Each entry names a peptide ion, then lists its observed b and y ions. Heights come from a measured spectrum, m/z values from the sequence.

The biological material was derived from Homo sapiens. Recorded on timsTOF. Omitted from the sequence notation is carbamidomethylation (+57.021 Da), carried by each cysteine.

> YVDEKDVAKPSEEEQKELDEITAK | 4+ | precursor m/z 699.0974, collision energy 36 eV
mass=378.166;height=665 (b3)
mass=432.282;height=413 (y4)
mass=460.722;height=909 (b8^2)
mass=507.209;height=287 (b4)
mass=524.769;height=545 (b9^2)
mass=561.324;height=350 (y5)
mass=587.819;height=602 (y10^2)
mass=681.333;height=615 (b12^2)
mass=750.330;height=238 (b6)
mass=789.435;height=539 (y7)
mass=810.375;height=560 (b14^2)
mass=849.399;height=385 (b7)
mass=873.426;height=1000 (y15^2)
mass=874.405;height=140 (b15^2)
mass=918.478;height=224 (y8)
mass=920.436;height=259 (b8)
mass=1022.526;height=748 (y18^2)
mass=1046.573;height=510 (y9)
mass=1117.029;height=427 (b19^2)
mass=1174.631;height=552 (y10)

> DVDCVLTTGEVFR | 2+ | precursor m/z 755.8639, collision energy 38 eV
mass=215.103;height=339 (b2)
mass=322.187;height=759 (y2)
mass=330.130;height=259 (b3)
mass=421.256;height=598 (y3)
mass=490.160;height=634 (b4)
mass=550.298;height=402 (y4)
mass=589.229;height=375 (b5)
mass=607.320;height=688 (y5)
mass=702.313;height=179 (b6)
mass=708.367;height=464 (y6)
mass=809.415;height=1000 (y7)
mass=904.408;height=732 (b8)
mass=922.499;height=509 (y8)
mass=961.430;height=214 (b9)
mass=1021.568;height=241 (y9)
mass=1181.598;height=322 (y10)
mass=1296.625;height=509 (y11)

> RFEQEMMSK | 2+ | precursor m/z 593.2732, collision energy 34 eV
mass=304.177;height=569 (b2)
mass=433.219;height=363 (b3)
mass=496.226;height=337 (y4)
mass=561.278;height=462 (b4)
mass=690.321;height=1000 (b5)
mass=821.361;height=475 (b6)
mass=952.402;height=587 (b7)
mass=1029.438;height=156 (y8)
mass=1039.434;height=312 (b8)

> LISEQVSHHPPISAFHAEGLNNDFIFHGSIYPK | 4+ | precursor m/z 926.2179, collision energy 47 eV
mass=407.229;height=660 (y3)
mass=474.751;height=580 (y8^2)
mass=516.267;height=880 (b9^2)
mass=607.345;height=940 (y5)
mass=662.340;height=550 (y11^2)
mass=664.366;height=600 (y6)
mass=748.896;height=670 (b14^2)
mass=801.425;height=600 (y7)
mass=861.436;height=720 (y15^2)
mass=894.468;height=1000 (b8)
mass=925.957;height=650 (y16^2)
mass=926.479;height=730 (b17^2)
mass=948.494;height=260 (y8)
mass=991.000;height=620 (b18^2)
mass=1030.005;height=600 (y18^2)
mass=1031.527;height=210 (b9)
mass=1133.074;height=430 (b21^2)
mass=1182.574;height=530 (y21^2)
mass=1247.609;height=700 (b23^2)
mass=1336.169;height=680 (y24^2)

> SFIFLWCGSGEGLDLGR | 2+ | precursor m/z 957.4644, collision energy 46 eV
mass=345.224;height=549 (y3)
mass=348.192;height=398 (b3)
mass=495.260;height=759 (b4)
mass=608.344;height=526 (b5)
mass=630.357;height=1000 (y6)
mass=794.424;height=83 (b6)
mass=816.421;height=707 (y8)
mass=903.453;height=594 (y9)
mass=954.454;height=391 (b7)
mass=960.474;height=180 (y10)
mass=1120.505;height=338 (y11)
mass=1306.584;height=459 (y12)

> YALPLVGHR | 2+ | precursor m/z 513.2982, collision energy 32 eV
mass=235.108;height=47 (b2)
mass=312.178;height=45 (y2)
mass=348.192;height=34 (b3)
mass=369.199;height=158 (y3)
mass=445.245;height=19 (b4)
mass=468.268;height=216 (y4)
mass=581.352;height=250 (y5)
mass=678.405;height=1000 (y6)
mass=791.489;height=105 (y7)
mass=862.526;height=27 (y8)

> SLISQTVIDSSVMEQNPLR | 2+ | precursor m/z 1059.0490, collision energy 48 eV
mass=385.256;height=473 (y3)
mass=499.299;height=505 (y4)
mass=627.357;height=860 (y5)
mass=729.414;height=1000 (b7)
mass=842.498;height=495 (b8)
mass=887.440;height=591 (y7)
mass=986.509;height=538 (y8)
mass=1073.541;height=140 (y9)
mass=1275.600;height=108 (y11)
mass=1388.684;height=269 (y12)